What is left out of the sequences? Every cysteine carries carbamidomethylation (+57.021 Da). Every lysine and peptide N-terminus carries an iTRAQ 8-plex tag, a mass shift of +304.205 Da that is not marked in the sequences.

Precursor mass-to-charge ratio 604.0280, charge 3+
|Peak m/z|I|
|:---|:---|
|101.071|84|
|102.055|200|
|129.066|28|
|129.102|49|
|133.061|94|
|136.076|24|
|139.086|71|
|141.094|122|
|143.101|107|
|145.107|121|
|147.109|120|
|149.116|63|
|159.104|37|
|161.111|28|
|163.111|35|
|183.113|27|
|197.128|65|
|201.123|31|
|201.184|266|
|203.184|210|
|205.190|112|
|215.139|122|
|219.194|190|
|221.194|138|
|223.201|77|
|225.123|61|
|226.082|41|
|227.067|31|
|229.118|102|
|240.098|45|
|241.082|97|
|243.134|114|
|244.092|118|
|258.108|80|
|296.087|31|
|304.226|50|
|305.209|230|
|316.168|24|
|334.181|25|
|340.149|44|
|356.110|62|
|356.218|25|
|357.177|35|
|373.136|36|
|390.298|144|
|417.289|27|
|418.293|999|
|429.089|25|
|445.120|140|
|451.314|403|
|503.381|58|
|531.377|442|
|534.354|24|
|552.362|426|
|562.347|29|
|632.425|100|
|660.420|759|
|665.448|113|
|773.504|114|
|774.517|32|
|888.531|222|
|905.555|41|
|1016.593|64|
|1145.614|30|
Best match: ILELDQELTK
Confidence: 0.99
PTMs: only the fixed ones; Mass error: -4.8 ppm; Source protein: DNA repair protein RAD50 (Rad50, Q9JIL8); Residues: 474-483; Observed mass: 1809.062 Da
Fragment ions:
451.314: y1
552.362: y2
665.448: y3
418.293: b1
531.377: b2
660.420: b3
773.504: b4
888.531: b5
1016.593: b6
1145.614: b7
534.354: y2-H2O
390.298: a1
503.381: a2
632.425: a3
197.128: int LT-H2O
201.123: int LD-CO
215.139: int LT
225.123: int LE-H2O
229.118: int LD
240.098: int QE-H2O
243.134: int LE
244.092: int DQ
258.108: int QE
356.218: int LEL
357.177: int LDQ
373.136: int DQE
101.071: imm(Q)
102.055: imm(E)
305.209: intact tag
774.517: b4 iso1

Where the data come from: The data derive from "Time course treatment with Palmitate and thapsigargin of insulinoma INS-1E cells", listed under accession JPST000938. Organism of origin: Rattus rattus. Proteins were subjected to digestion with trypsin. The spectra come from LTQ Orbitrap Velos, and fragmentation was by HCD.